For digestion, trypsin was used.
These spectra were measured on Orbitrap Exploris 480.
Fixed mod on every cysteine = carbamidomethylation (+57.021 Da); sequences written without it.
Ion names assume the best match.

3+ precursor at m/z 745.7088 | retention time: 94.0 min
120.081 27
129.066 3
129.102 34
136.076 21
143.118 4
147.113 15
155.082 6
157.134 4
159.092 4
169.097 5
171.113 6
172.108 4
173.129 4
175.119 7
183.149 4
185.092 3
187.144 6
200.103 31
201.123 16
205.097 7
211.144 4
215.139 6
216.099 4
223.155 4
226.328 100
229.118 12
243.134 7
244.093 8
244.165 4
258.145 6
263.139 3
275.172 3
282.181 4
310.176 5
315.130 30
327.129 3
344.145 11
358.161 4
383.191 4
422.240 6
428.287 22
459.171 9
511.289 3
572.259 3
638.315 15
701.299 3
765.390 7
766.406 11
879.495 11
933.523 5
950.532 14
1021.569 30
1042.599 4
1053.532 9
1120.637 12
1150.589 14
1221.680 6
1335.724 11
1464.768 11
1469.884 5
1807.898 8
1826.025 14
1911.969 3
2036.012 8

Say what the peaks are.
120.081	imm F
129.102	y1-H2O
147.113	y1
172.108	a2
200.103	b2
258.145	y2-NH3
275.172	y2
315.130	b3
344.145	int DLD
358.161	int DLE
422.240	y3
459.171	int DLDD
511.289	y9++
638.315	y5
766.406	y6
879.495	y7
950.532	y8
1021.569	y9
1120.637	y10
1221.680	y11
1335.724	y12
1464.768	y13
1807.898	y16
2036.012	y18

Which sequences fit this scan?
AQDLDDLENTVAALKSEFQK (99%)

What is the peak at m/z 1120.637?
At m/z 1120.637 the ion is y10, which denotes the last 10 residues (VAALKSEFQK), charge 1+.